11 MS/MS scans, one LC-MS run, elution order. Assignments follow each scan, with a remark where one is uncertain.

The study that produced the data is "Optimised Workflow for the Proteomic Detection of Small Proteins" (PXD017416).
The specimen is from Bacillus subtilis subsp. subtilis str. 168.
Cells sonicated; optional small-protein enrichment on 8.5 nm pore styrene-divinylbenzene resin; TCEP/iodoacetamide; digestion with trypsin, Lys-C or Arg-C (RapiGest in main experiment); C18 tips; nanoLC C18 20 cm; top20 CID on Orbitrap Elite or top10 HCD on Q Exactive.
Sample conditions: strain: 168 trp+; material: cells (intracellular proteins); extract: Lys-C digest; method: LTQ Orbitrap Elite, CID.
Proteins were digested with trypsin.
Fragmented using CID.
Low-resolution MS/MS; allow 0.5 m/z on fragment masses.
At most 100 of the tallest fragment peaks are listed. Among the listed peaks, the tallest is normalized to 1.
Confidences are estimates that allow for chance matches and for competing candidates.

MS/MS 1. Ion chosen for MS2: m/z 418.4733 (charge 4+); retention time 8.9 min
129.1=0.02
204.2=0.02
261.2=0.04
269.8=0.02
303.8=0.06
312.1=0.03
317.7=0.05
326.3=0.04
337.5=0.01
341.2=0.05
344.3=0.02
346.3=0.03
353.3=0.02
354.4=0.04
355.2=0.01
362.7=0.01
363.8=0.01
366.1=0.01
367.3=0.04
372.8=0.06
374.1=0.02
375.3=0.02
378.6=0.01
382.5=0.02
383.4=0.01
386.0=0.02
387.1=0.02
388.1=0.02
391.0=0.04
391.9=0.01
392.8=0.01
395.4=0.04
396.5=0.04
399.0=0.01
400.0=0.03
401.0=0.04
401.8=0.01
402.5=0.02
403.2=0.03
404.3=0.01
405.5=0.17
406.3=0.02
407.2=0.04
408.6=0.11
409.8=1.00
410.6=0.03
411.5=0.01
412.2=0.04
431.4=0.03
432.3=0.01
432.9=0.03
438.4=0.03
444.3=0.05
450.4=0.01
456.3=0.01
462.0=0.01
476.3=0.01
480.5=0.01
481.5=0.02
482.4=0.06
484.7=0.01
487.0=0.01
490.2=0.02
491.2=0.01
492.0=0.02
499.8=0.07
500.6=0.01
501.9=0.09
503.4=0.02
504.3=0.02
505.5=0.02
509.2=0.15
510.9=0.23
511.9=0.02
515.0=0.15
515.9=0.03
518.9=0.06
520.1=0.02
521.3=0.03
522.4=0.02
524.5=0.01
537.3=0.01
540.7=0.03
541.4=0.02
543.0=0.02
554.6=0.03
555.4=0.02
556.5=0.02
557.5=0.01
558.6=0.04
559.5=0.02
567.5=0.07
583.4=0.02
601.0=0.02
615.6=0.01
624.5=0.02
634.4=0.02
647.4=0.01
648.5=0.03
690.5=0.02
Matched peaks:
- 341.2: y3 +HGK
- 510.9: y10++
- 515.0: y15+++
- 353.3: b3 +KSH
- 405.5: b8++
- 501.9: y10-H2O++
- 509.2: b15+++ or y15-H2O+++
Putative peptide: KSHANIGTIGHVDHGK
Match probability: 0.99
Error: -0.5 ppm; Intensity explained: 21%; Bond coverage: 5 of 15

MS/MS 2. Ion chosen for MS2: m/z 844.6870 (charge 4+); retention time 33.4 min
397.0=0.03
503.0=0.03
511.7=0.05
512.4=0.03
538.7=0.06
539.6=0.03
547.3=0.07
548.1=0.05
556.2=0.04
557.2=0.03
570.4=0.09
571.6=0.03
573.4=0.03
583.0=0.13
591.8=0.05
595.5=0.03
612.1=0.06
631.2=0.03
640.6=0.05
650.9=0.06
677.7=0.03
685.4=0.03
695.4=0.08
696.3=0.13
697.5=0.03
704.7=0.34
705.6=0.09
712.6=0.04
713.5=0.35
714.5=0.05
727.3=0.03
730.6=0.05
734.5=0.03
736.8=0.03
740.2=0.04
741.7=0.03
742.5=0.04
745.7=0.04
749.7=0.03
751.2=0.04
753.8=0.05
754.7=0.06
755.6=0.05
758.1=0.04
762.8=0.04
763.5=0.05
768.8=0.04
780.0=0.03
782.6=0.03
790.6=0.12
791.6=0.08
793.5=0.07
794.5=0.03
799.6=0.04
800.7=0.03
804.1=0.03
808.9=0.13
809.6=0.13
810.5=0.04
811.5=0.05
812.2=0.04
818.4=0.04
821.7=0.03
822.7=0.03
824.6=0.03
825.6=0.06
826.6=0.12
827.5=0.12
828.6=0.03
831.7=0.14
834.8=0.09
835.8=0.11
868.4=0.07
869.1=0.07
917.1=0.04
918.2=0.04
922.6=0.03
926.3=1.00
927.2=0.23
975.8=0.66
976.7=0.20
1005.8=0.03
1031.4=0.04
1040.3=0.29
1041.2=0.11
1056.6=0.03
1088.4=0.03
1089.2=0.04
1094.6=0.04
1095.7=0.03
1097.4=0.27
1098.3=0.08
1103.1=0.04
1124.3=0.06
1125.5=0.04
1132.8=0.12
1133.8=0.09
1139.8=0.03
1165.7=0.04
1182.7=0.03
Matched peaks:
- 790.6: y13++
- 926.3: y16++ +N[Deamidated]GV
- 975.8: y17++ +V
- 1097.4: y19++ +NE
- 1132.8: y20++ +A
- 1182.7: b11
- 713.5: b13++ +NE
- 570.4: y9++ or a5
Putative peptide: QESPRLVETAANEVN[Deamidated]GVILVDHNERQQSIK at M+1
Match probability: 0.55
Alternative assignments: QESPRLVETAANEVN[Deamidated]GVILVDHN[Deamidated]ERQQSIK, 0.05; QESPRLVETAANEVN[Deamidated]GVILVDHNERQ[Deamidated]QSIK, 0.05

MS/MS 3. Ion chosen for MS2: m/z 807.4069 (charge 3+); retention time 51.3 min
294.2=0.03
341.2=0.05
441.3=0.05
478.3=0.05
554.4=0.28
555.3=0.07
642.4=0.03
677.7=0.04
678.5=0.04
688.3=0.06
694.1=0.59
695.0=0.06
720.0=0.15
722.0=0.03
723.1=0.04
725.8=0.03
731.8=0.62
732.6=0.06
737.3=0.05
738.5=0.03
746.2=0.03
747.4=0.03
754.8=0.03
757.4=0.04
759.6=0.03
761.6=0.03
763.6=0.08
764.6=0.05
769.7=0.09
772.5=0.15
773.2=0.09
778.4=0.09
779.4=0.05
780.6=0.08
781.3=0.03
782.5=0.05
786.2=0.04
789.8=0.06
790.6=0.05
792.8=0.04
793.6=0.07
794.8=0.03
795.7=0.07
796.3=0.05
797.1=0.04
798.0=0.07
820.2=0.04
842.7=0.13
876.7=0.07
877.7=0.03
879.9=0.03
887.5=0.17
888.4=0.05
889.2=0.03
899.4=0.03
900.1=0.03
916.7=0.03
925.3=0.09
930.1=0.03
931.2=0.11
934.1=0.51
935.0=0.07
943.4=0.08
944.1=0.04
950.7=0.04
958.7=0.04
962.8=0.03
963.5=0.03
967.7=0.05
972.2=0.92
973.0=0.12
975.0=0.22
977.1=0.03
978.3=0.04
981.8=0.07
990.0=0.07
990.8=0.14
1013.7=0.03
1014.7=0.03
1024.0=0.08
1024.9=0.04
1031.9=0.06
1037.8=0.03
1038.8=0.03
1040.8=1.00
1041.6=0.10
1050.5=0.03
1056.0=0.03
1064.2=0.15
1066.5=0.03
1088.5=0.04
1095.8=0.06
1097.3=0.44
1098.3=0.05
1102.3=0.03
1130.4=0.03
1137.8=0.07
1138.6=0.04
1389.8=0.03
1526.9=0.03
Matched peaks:
- 294.2: y2 +FK
- 441.3: y3 +F
- 554.4: y4 +I
- 782.5: y6 +IN[Deamidated]
- 842.7: y14++
- 900.1: y15++ +D
- 943.4: y16++ +S
- 972.2: y17++ +G
- 1040.8: y18++ +H
- 694.1: y18+++
- 1097.3: y19++ +I
- 731.8: y19+++
- 769.7: y20+++ +I
- 341.2: b3 +NII
- 478.3: b4 +H
- 737.3: b7 +GSD
- 1066.5: b10 +SLE
- 934.1: b17++
- 990.8: b18++ +I
- 1064.2: b19++ +F
- 925.3: b17-H2O++ or b17-NH3++
- 555.3: y4 isotope
- 738.5: b7 isotope
Putative peptide: NIIHGSDSLESAEREIN[Deamidated]IFFK
Match probability: 0.95
Error: -1.3 ppm; Intensity explained: 57%; Bond coverage: 12 of 20

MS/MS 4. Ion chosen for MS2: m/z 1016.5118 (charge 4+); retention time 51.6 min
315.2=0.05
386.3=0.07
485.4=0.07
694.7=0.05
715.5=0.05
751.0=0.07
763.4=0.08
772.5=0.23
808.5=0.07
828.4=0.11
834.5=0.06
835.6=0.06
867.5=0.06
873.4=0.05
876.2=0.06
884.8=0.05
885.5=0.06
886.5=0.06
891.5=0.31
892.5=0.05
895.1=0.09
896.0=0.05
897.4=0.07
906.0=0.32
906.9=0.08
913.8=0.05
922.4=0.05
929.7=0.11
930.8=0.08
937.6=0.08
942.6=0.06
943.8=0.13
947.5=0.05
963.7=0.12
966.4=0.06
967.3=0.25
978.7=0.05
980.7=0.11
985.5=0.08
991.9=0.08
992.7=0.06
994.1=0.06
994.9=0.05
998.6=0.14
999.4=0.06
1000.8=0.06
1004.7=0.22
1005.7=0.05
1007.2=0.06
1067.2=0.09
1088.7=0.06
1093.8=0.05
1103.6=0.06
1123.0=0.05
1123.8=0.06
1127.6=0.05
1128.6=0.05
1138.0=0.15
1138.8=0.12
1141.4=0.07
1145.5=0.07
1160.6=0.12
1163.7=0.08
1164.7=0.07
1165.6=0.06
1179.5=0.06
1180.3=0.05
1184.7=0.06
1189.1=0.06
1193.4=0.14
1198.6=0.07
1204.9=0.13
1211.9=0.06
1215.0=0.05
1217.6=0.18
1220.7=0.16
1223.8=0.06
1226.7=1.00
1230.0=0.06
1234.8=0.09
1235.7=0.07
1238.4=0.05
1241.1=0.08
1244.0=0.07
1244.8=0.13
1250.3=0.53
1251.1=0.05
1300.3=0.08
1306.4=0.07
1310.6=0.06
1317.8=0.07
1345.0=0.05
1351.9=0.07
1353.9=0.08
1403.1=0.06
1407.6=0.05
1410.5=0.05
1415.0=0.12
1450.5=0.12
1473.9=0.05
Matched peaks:
- 315.2: y3 +PAK
- 386.3: y4 +A
- 485.4: y5 +V
- 828.4: y8 +EDV
- 929.7: y9 +T
- 1163.7: y11 +FS
- 1234.8: y12 +A
- 895.1: y18++
- 1138.0: b20++
- 906.0: b25+++
- 1415.0: b26++ +I
- 943.8: b26+++
- 1450.5: b27++ +A
- 967.3: b27+++
- 1160.6: b32+++
- 1193.4: b33+++ +V
- 1226.7: b34+++ +V
- 1250.3: b35+++ +A
- 1217.6: y12-NH3
- 998.6: y10-H2O or b18-H2O++
- 930.8: y9 isotope
- 1164.7: y11 isotope
- 1235.7: y12 isotope
Putative peptide: NTMTRRAVEQAELNGLNDFLTGPN[Deamidated]AIAFSTEDVVAPAK at M+1
Match probability: 0.30
Alternative assignments: NTMTRRAVEQAELN[Deamidated]GLN[Deamidated]DFLTGPNAIAFSTEDVVAPAK, 0.20; NTMTRRAVEQ[Deamidated]AELNGLNDFLTGPNAIAFSTEDVVAPAK at M+1, 0.15; NTMTRRAVEQAELN[Deamidated]GLNDFLTGPN[Deamidated]AIAFSTEDVVAPAK, 0.10

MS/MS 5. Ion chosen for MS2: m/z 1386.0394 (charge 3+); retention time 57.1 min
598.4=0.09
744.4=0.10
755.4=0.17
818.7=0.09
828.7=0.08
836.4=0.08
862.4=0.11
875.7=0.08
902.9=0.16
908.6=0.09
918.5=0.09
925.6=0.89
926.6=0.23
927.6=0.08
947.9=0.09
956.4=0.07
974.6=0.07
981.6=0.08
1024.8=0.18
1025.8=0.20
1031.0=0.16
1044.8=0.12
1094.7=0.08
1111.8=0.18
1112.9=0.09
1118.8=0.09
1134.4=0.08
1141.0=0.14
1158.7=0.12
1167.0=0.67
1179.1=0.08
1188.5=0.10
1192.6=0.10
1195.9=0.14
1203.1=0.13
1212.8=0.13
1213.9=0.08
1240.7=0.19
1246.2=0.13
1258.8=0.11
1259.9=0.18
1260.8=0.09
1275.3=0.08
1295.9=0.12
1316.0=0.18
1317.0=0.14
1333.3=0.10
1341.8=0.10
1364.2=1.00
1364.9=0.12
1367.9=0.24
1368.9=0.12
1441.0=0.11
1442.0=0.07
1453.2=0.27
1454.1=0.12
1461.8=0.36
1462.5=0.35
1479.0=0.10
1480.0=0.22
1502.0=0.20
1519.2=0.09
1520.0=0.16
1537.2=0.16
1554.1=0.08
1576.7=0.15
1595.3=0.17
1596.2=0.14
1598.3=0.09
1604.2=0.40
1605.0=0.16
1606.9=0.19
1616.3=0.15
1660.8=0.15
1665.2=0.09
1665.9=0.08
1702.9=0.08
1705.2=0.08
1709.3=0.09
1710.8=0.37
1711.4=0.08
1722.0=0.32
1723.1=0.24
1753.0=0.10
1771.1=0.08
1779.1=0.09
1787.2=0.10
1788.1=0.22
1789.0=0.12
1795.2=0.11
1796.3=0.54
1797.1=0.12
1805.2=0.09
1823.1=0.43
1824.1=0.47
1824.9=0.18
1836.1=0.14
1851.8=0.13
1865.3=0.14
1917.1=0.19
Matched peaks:
- 828.7: y7
- 925.6: y8 +P
- 1024.8: y9 +V
- 1111.8: y10 +S
- 1258.8: y11 +F
- 1316.0: y12 +G
- 1479.0: y13 +Y
- 1836.1: y16 +IN[Deamidated]E
- 1025.8: y18++ +TI
- 1167.0: y21++ +PGE
- 1203.1: y22++ +A
- 1246.2: y23++ +S
- 1461.8: y27++
- 1604.2: y30++ +GID
- 1710.8: y32++ +VL
- 1141.0: y32+++
- 1179.1: y33+++ +D
- 1796.3: y34++ +G
- 1823.1: b18
- 1771.1: b34++
- 908.6: y8-NH3
- 1094.7: y10-NH3
- 1705.2: y15-H2O
- 1118.8: b11 or y20++
- 926.6: y8 isotope
- 1112.9: y10 isotope
- 1317.0: y12 isotope
- 1824.1: b18 isotope
Putative peptide: YTGLEGDVLGIDRFGASAPGETIIN[Deamidated]EYGFSVPNVVNRVK at M+1
Match probability: 0.85
Intensity explained: 39%; Bond coverage: 18 of 38

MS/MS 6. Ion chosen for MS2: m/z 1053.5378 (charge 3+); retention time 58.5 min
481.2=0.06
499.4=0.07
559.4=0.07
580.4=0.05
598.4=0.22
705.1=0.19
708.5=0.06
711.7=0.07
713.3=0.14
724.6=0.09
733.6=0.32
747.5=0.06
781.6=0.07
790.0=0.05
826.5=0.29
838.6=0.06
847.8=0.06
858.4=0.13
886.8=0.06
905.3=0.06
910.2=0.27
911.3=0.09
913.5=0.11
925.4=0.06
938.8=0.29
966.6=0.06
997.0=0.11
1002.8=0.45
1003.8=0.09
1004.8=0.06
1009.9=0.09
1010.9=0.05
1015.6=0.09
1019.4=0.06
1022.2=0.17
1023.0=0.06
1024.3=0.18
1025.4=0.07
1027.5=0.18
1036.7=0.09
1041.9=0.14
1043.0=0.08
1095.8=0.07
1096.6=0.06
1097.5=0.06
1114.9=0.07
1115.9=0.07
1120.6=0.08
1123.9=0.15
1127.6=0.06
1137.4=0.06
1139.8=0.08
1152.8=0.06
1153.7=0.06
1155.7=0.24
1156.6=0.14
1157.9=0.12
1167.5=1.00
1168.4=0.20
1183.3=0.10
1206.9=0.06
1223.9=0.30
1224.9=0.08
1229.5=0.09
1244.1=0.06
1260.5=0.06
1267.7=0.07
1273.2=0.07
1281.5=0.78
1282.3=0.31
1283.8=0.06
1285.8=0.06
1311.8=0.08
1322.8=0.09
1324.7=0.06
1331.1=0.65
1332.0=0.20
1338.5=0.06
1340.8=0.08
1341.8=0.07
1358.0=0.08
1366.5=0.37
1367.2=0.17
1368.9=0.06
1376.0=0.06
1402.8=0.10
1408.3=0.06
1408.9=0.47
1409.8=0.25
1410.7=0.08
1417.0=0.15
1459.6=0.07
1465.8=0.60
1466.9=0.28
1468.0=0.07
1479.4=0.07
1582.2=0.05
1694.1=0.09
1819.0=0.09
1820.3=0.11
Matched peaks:
- 708.5: y5
- 1152.8: y9
- 1267.7: y10 +D
- 1368.9: y11 +T
- 1465.8: y12 +P
- 733.6: y12++
- 790.0: y13++ +L
- 938.8: y16++ +PVT
- 1002.8: y17++ +K
- 1123.9: y19++ +EI
- 1167.5: y20++ +S
- 1223.9: y21++ +I
- 1281.5: y22++ +D
- 1331.1: y23++ +V
- 1366.5: y24++ +A
- 1417.0: y25++ +T
- 1015.6: y27+++ +PN
- 499.4: b5
- 598.4: b6 +V
- 713.3: b7 +D
- 826.5: b8 +I
- 913.5: b9 +S
- 1155.7: b11 +EI
- 1283.8: b12 +K
- 1694.1: b16
- 847.8: b16++
- 1376.0: b25++
- 481.2: b5-H2O
- 580.4: b6-H2O
- 1153.7: y9 isotope
- 1156.6: b11 isotope
- 1466.9: y12 isotope
Putative peptide: DPNTAVDISEIKPVTLPTDEDSILE[Carbamidomethyl]YVK
Match probability: 0.30
Alternative assignments: DPNTAVDISEIKPVTLPTDE[Carbamidomethyl]DSILEYVK, 0.25; DPNTAVDISEIKPVTLPTD[Carbamidomethyl]EDSILEYVK, 0.15
Same sequence; the site is what is uncertain.

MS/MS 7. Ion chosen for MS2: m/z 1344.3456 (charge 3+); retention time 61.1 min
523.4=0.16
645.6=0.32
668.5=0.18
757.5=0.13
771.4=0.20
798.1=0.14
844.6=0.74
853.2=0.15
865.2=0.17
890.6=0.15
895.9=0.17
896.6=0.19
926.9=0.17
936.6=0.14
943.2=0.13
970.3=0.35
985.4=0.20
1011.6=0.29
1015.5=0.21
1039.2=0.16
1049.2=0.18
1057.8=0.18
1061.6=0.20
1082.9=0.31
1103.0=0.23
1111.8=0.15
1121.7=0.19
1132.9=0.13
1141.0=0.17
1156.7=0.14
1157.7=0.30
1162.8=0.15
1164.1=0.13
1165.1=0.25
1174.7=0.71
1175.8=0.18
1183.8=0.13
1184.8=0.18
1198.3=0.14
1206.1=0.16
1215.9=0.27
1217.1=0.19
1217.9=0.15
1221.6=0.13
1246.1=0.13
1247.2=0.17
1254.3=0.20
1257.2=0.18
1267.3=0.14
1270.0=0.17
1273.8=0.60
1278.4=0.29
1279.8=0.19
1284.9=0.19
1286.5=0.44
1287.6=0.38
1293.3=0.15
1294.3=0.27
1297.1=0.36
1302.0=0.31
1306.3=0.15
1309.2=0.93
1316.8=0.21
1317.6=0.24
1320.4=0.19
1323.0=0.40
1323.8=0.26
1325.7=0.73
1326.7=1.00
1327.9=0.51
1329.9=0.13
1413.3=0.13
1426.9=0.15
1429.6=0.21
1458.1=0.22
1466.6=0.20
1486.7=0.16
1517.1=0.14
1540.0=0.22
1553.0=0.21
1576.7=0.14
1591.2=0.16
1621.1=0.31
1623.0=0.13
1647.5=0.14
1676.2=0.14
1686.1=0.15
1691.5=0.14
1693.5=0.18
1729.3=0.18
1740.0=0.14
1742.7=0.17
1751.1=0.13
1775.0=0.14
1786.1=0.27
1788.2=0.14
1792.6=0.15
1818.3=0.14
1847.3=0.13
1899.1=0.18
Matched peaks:
- 645.6: y6
- 844.6: y8 +AQ
- 1174.7: y11 +NTD
- 1273.8: y12 +V
- 1458.1: y14 +IA
- 1621.1: y15 +Y
- 1775.0: y33++
- 896.6: b11
- 1206.1: b24++
- 1429.6: b28++
- 1786.1: b35++
- 1156.7: y11-H2O
- 1157.7: y11-NH3
- 1175.8: y11 isotope
Putative peptide: VIGVGGGGNNAVNRM[Oxidation]IENEVQ[Deamidated]GVEYIAVNTDAQALNLSK
Match probability: 0.20
Alternative assignments: VIGVGGGGNNAVNRM[Oxidation]IEN[Deamidated]EVQGVEYIAVNTDAQALNLSK, 0.15; VIGVGGGGNNAVN[Deamidated]RM[Oxidation]IENEVQGVEYIAVNTDAQALNLSK, 0.10
Same sequence; the site is what is uncertain.

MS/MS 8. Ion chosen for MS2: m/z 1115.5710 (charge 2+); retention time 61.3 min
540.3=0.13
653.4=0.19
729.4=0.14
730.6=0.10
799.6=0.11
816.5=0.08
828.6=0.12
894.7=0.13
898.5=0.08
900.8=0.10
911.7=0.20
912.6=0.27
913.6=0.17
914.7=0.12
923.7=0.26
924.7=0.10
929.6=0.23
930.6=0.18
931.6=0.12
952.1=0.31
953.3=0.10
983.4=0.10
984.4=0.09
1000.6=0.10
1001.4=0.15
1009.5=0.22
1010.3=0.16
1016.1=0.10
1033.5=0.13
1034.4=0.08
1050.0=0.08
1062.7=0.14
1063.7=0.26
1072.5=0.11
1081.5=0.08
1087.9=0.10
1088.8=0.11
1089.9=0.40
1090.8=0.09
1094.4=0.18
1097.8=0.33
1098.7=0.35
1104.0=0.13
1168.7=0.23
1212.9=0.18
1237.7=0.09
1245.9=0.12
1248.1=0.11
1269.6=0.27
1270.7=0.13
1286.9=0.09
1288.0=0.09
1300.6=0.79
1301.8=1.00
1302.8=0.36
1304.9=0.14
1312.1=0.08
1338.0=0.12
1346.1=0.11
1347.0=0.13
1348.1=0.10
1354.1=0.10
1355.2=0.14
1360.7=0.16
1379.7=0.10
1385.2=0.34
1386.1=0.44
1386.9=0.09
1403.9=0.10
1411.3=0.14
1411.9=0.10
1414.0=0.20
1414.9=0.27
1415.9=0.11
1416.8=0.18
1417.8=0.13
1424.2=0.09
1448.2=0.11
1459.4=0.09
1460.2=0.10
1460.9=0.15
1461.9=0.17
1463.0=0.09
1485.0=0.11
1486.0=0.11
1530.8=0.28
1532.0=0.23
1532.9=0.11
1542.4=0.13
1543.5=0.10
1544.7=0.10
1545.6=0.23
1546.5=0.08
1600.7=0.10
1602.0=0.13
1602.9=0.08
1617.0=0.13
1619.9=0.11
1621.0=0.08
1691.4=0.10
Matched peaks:
- 729.4: y7
- 828.6: y8 +V
- 1360.7: y13
- 1619.9: y16 +GTT
- 1072.5: b11
- 1621.0: y16 isotope
Putative peptide: VIGIDLGTTN[Deamidated]SC[Carbamidomethyl]VAVLEGGEPK
Match probability: 0.60

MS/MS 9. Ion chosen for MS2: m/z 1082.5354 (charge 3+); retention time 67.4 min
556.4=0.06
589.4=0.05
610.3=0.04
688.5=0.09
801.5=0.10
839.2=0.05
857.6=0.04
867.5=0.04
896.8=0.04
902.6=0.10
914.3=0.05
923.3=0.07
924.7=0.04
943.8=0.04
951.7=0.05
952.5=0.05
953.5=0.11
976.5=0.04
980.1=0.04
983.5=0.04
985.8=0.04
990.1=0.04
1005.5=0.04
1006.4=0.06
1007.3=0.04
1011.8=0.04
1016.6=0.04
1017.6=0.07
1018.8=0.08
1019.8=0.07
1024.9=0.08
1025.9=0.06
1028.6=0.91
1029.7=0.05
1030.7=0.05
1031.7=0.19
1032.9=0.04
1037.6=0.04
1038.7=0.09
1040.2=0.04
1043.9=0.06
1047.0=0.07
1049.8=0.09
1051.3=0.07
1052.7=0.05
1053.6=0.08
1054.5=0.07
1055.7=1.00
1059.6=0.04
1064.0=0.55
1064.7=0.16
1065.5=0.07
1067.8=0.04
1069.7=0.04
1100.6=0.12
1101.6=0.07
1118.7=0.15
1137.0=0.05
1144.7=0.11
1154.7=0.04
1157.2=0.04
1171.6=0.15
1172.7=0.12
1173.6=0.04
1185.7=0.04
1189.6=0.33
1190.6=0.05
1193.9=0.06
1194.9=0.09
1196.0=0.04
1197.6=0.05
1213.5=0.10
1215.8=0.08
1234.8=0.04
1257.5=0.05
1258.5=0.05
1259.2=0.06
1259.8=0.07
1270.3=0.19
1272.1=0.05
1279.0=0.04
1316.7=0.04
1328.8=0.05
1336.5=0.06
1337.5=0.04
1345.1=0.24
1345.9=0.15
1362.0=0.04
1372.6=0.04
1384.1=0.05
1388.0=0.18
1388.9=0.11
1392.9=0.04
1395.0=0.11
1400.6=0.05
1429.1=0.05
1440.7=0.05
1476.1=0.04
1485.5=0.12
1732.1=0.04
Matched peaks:
- 589.4: y5
- 688.5: y6 +V
- 801.5: y7 +I
- 902.6: y8 +T
- 1031.7: y9 +Q[Deamidated]
- 1144.7: y10 +L
- 1215.8: y11 +A
- 1732.1: y16
- 923.3: y17++ +L
- 980.1: y18++ +N
- 1028.6: y19++ +P
- 1064.0: y20++ +A
- 1194.9: y23++ +GGF
- 1316.7: y25++ +DE
- 1345.1: y26++ +G
- 1395.0: y27++ +V
- 556.4: b6
- 1118.7: b12
- 1189.6: b13 +A
- 1485.5: b30++
- 953.5: b11-H2O
- 1100.6: b12-H2O
- 1171.6: b13-H2O
- 1213.5: b25-H2O++
- 1270.3: b26-H2O++
- 1032.9: y9 isotope
- 1172.7: b13-H2O isotope
- 1190.6: b13 isotope
Putative peptide: GLNTAVGDEGGFAPNLGSNEEALQ[Deamidated]TIVEAIEK at M+1
Match probability: 0.75
Alternative assignments: GLNTAVGDEGGFAPNLGSN[Deamidated]EEALQTIVEAIEK at M+1, 0.15

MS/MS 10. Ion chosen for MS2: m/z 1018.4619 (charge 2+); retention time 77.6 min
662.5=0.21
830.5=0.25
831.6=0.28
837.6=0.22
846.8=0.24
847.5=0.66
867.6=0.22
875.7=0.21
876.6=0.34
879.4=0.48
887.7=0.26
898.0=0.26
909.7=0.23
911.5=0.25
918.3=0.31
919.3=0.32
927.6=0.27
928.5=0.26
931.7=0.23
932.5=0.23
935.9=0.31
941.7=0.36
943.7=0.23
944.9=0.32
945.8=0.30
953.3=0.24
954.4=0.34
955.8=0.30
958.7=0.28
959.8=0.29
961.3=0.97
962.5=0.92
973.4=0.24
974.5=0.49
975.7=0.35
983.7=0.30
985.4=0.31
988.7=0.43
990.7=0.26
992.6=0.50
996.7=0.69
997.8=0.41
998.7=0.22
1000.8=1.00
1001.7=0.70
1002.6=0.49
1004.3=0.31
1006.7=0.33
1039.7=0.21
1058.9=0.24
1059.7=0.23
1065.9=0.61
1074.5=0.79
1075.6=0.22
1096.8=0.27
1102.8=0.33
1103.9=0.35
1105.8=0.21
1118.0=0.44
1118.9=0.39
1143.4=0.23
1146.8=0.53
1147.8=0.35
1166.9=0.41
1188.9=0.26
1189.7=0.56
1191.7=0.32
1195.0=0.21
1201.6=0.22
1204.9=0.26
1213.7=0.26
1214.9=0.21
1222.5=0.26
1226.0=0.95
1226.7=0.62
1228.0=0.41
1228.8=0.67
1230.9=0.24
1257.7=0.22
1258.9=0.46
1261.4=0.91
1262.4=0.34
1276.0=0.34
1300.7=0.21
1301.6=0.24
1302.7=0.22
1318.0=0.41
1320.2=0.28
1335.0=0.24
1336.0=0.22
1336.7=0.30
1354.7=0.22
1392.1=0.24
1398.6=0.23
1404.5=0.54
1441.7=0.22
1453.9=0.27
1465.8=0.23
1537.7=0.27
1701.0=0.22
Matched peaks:
- 1074.5: y9
- 1189.7: y10 +D
- 1336.7: y11 +F
- 1465.8: y12 +E
- 847.5: b7
- 1537.7: b13
- 1701.0: b14 +Y
- 1257.7: b11-H2O
- 830.5: b7-NH3 or y7-H2O
- 1075.6: y9 isotope
Putative peptide: VDDLQEFDPESYVYGLF
Match probability: 0.85
Error: -0.3 ppm; Intensity explained: 10%; Bond coverage: 6 of 16

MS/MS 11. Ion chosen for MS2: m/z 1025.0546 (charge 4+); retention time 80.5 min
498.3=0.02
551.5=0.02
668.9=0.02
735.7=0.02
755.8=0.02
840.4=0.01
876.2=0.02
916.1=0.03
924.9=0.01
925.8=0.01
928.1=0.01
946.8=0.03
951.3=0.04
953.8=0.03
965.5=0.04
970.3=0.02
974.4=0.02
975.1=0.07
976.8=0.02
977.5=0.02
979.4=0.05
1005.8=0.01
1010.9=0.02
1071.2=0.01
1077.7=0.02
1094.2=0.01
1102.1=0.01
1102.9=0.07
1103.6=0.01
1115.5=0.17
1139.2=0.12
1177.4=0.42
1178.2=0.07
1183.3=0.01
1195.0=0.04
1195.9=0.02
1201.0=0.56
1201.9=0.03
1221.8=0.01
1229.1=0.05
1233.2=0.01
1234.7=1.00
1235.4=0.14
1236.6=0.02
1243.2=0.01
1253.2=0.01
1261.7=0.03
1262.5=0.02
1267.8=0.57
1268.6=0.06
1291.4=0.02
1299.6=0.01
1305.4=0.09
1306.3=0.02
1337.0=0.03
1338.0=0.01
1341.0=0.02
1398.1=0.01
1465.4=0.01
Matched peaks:
- 1261.7: y11-H2O
- 1115.5: b23-H2O++
- 1262.5: y11-H2O isotope
Putative peptide: ALIVTADANEAVALSARNIPGVTVVEANGINVLDVVNHEK at M+1
Match probability: 0.35
Alternative assignments: ALIVTADANEAVALSARNIPGVTVVEAN[Deamidated]GINVLDVVNHEK, 0.30; ALIVTADANEAVALSARN[Deamidated]IPGVTVVEANGINVLDVVNHEK, 0.10; ALIVTADAN[Deamidated]EAVALSARNIPGVTVVEANGINVLDVVNHEK, 0.05